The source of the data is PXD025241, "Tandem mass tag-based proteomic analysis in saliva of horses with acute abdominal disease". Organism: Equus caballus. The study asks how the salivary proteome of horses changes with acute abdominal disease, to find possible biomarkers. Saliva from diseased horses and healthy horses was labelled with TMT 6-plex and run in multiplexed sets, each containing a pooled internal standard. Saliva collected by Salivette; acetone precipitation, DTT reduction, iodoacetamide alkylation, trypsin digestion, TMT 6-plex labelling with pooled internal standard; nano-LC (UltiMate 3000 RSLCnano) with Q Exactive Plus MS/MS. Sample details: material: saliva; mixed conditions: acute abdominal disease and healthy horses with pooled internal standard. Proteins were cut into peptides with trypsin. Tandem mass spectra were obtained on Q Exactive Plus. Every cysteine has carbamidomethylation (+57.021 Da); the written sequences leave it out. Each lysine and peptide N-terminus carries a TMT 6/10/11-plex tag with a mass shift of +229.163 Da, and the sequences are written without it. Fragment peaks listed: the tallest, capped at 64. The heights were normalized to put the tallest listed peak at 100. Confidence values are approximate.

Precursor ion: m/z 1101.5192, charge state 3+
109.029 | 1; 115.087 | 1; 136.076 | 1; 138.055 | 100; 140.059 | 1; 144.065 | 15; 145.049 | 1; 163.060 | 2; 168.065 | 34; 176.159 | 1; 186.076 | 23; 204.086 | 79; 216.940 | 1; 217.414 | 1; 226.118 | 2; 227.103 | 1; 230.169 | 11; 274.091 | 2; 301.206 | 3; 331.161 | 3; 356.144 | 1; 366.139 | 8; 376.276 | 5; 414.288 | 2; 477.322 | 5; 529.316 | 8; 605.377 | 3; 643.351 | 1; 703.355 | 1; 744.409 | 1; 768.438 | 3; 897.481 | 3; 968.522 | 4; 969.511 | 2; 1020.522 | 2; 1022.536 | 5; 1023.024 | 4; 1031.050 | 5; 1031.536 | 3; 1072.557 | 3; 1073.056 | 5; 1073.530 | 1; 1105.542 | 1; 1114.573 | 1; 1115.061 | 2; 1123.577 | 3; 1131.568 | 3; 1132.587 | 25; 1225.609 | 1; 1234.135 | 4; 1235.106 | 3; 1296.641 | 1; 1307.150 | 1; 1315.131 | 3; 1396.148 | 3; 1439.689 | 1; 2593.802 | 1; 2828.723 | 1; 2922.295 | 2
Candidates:
- ALDNSSLYAEYQTK plus an N-glycan near 1241 Da; its composition is open 90%
Annotation: 138.055 (oxonium HexNAc fragment), 204.086 (oxonium HexNAc), 168.065 (oxonium HexNAc-2H2O), 1132.587 (Y1(2+)), 186.076 (oxonium HexNAc-H2O), 144.065 (oxonium HexNAc fragment), 230.169 (tag ion), 366.139 (oxonium HexHexNAc), 529.316 (b3), 477.322 (y2), 376.276 (y1), 1031.050 (Y0(2+)), 968.522 (y6), 1234.135 (Y2(2+)), 605.377 (y3), 1315.131 (Y3(2+)), 768.438 (y4), 1131.568 (y7), 301.206 (b1), 897.481 (y5), 414.288 (b2), 136.076 (immonium Y), 1439.689 (b11-NH3), 643.351 (b4), 1307.150 (Y2+Fuc(2+)), 1114.573 (y7-NH3)